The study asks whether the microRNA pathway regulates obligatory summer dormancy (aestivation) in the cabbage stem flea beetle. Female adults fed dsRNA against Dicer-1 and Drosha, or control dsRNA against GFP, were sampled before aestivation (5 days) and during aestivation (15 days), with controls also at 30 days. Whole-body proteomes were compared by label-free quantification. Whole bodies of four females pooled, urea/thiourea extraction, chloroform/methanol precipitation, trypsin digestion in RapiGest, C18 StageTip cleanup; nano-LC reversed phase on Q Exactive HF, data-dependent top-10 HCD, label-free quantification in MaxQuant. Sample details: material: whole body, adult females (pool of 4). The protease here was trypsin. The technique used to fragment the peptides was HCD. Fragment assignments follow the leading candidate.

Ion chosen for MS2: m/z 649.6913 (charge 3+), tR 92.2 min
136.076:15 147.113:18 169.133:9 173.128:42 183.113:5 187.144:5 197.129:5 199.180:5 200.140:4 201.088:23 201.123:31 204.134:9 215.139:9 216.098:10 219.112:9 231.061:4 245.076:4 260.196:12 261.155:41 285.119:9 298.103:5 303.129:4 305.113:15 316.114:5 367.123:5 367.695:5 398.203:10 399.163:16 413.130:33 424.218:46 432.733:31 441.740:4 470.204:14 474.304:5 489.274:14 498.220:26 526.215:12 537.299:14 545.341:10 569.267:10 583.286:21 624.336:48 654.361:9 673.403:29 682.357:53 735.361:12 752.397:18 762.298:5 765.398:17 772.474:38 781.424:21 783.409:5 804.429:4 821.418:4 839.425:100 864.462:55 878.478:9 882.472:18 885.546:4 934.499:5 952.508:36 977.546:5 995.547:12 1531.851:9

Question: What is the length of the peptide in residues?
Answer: A total of 18 residues.

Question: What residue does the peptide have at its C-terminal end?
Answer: Lysine, K.

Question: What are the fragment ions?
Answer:
* 839.425 = y8
* 864.462 = b8-H2O
* 682.357 = b6
* 624.336 = y6
* 424.218 = y4
* 173.128 = int VT-CO
* 261.155 = y3
* 952.508 = y9
* 201.123 = int VT
* 583.286 = int PWDAL
* 781.424 = b7
* 147.113 = y1
* 752.397 = y7
* 882.472 = b8
* 399.163 = int PWD
* 136.076 = Y immonium
* 537.299 = y5
* 470.204 = int PWDA
* 995.547 = b9
* 735.361 = y7-NH3
* 569.267 = b5
* 216.098 = int SQ
* 169.133 = a2
* 654.361 = a6
* 215.139 = int TL
* 204.134 = y2
* 285.119 = int SQS-H2O
* 977.546 = b9-H2O
* 367.695 = y7-H2O^2+
* 183.113 = int VT-H2O
* 187.144 = int TL-CO
* 197.129 = b2
* 934.499 = y9-H2O
* 303.129 = int SQS
* 821.418 = y8-H2O

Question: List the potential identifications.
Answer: VPWDALVTLLSQSIYGGK (firm, 99%)

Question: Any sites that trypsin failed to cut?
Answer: None.

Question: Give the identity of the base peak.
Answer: At m/z 839.425 the ion is y8, which denotes the last 8 residues (SQSIYGGK), charge 1+.

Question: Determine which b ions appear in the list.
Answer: b2, b5, b6, b7, b8 and b9.

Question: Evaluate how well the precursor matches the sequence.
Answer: The computed m/z is 649.6910; the error is therefore +0.4 ppm.